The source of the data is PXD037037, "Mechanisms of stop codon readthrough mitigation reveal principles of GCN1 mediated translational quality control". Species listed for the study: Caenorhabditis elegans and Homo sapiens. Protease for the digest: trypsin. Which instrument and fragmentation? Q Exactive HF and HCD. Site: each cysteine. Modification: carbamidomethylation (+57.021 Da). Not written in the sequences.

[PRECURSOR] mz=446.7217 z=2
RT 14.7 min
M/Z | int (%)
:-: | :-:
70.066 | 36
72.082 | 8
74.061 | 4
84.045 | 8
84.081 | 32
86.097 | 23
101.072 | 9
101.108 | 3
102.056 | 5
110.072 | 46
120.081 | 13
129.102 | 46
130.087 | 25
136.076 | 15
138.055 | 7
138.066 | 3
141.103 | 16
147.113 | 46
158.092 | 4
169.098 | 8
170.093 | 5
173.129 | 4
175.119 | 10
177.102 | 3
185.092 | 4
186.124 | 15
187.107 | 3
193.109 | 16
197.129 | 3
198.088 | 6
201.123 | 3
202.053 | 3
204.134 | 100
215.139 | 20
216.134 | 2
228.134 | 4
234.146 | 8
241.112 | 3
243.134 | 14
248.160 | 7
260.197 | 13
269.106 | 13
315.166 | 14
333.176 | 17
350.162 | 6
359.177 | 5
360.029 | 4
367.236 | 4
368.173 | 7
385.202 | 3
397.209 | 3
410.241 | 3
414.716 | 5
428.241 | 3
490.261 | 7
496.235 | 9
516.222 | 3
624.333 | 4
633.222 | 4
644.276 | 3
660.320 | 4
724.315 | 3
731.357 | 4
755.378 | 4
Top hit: HMVQYSK, very strong, 99%
Mods: none
Calculated mass: 891.4273 Da
Explained intensity: 41%
Backbone bonds with an ion: 6 of 6
Protein: RNAi-Induced Longevity (ril-1, O17694)
Precursor neutral mass: 891.429 Da
Order not shown by the fragments: none
Fragment annotation:
72.082,imm V
84.045,imm Q-NH3
84.081,imm K-NH3
101.072,imm Q
101.108,imm K
110.072,imm H
129.102,y1-H2O
130.087,y1-NH3
136.076,imm Y
147.113,y1
216.134,y2-H2O
234.146,y2
241.112,a2
269.106,b2
350.162,b3-H2O
359.177,int. MVQ
368.173,b3
397.209,y3
496.235,b4
624.333,y5
755.378,y6